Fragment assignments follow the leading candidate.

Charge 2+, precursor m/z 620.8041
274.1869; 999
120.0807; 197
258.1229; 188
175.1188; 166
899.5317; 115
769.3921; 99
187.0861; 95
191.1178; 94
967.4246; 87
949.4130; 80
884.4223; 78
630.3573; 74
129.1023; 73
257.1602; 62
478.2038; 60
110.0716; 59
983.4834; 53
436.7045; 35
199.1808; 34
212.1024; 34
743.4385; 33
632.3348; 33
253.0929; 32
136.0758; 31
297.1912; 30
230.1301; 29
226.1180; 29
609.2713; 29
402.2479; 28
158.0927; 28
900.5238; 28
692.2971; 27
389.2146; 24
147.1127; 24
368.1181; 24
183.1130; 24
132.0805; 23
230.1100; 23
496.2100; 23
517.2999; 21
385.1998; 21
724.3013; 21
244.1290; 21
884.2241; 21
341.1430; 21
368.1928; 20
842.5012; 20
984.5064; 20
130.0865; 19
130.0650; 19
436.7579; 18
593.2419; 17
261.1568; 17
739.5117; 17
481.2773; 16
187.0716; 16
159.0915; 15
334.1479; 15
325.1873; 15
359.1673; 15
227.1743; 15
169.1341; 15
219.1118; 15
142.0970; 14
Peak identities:
175.1188,y1 +R
274.1869,y2 +V
389.2146,y3 +D
632.3348,y5 +DK
769.3921,y6 +H
385.1998,y6^2
884.4223,y7 +N(+0.98)
983.4834,y8 +V
258.1229,b2 +AW
609.2713,b5 +VN(+0.98)H
724.3013,b6 +D
967.4246,b8 +KD
158.0927,y1-NH3
257.1602,y2-NH3
949.4130,b8-H2O
230.1301,a2
244.1290,DK internal
253.0929,N(+0.98)H internal
368.1181,N(+0.98)HD internal
496.2100,N(+0.98)HDK internal
110.0716,imm H
159.0915,imm W
Peptide: AWVN(+0.98)HDKDVR - almost certain, 99%
Mods: deamidation on N4 | Calculated mass: 1239.5996 Da | Error: -4.8 ppm | Explained intensity: 59% | Bonds covered: 8 of 9 | From protein: Kelch-like protein 2 (KLHL2, O95198) | Species: Homo sapiens | Measured neutral mass: 1239.594 Da | Stretches of unproven order: A1-W2

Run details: The sample was prepared from Homo sapiens. The experiment used HCD for fragmentation.